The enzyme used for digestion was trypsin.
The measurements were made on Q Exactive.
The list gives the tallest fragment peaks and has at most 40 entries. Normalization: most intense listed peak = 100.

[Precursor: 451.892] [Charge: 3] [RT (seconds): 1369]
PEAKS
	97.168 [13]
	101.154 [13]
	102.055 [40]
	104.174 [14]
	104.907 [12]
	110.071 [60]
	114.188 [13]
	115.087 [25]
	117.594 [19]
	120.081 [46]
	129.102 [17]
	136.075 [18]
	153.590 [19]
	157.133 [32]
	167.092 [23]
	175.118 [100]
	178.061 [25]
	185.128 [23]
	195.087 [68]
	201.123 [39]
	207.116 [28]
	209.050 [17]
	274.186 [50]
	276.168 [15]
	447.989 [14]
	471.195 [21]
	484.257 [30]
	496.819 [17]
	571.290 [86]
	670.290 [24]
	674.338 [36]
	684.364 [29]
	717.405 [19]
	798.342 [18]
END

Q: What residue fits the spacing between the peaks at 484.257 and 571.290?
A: The gap equals 87.033 and corresponds to serine (S), which has a residue mass of 87.032.

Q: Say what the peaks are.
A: y_1 175.118, y_2 276.168, y_3^2 207.116, y_4 484.257, y_5 571.290, b_2 195.087, b_4 471.195, b_6 670.290, a_2 167.092, internal-AL-CO 157.133, internal-AL 185.128, internal-LS 201.123, Imm-E 102.055, Imm-H 110.071, Imm-F 120.081

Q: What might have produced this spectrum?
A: GHFEQALSAHTR
Reliability: very high, 99%